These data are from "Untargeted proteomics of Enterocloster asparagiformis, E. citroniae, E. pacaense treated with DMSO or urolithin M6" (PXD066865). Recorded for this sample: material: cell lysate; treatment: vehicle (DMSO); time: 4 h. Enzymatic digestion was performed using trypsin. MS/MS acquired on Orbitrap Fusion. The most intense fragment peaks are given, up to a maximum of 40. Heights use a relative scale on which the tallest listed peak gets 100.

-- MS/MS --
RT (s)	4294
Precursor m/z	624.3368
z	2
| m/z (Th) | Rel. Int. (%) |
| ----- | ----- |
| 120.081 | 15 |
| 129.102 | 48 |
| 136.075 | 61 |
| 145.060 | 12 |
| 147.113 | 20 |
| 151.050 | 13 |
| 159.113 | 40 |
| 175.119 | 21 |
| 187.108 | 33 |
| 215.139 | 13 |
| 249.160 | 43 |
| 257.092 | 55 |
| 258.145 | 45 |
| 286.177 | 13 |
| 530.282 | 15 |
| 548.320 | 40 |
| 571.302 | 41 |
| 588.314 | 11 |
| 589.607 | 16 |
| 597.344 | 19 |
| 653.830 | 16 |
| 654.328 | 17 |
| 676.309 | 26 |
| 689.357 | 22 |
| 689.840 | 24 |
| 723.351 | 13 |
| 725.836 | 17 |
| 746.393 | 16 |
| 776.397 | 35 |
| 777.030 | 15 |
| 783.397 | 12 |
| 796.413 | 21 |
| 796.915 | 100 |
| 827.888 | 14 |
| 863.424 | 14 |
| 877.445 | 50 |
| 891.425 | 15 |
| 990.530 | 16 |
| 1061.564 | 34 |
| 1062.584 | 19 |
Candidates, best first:
- SVALTSTMGPGVK [99%]
Modified residues: none
Elemental formula: C53H94N14O18S
Precursor mass error: -0.1 ppm
Matched intensity: 32%
Bonds covered: 6 of 12
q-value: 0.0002
Protein: Large ribosomal subunit protein uL1 (rplA, A0ABV1D9S0)
Position in protein: 211-223
Organism: Enterocloster hominis
Precursor neutral mass: 1246.659 Da
Fragment assignments:
mz,ion
129.102,y1-H2O
147.113,y1
159.113,a2
187.108,b2
258.145,b3
286.177,y3-NH3
588.314,y6
776.397,y8
877.445,y9
990.530,y10
1061.564,y11